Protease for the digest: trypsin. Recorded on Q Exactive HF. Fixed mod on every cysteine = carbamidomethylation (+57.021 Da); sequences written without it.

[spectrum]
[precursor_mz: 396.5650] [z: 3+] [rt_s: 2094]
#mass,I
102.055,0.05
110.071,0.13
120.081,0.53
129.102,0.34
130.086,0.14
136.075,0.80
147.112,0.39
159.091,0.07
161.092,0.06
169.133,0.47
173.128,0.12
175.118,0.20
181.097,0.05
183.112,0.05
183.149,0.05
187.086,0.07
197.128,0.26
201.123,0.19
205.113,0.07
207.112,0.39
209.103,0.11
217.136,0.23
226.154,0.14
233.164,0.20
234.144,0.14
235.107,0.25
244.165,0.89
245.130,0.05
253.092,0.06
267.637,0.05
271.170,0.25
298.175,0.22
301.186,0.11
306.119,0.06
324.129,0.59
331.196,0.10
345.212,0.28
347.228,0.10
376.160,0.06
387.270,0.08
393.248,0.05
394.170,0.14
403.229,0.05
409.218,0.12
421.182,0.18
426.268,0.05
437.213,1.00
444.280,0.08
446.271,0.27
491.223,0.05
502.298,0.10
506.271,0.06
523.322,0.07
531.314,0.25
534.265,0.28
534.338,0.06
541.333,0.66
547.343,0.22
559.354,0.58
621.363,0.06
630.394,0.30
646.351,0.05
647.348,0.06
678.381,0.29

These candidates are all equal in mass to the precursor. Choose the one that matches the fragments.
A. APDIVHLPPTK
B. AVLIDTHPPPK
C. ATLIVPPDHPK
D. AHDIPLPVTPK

Pick D, AHDIPLPVTPK.

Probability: 0.99
Fragment annotation: 110.071 (Imm-H); 129.102 (y1-H2O); 130.086 (y1-NH3); 147.112 (y1); 209.103 (b2); 226.154 (y2-H2O); 244.165 (y2); 267.637 (b5^2+); 271.170 (y5^2+); 298.175 (PVT internal); 306.119 (b3-H2O); 324.129 (b3); 345.212 (y3); 409.218 (a4); 426.268 (y4-H2O); 437.213 (b4); 444.280 (y4); 506.271 (a5); 523.322 (y5-H2O); 534.265 (b5); 541.333 (y5); 647.348 (b6)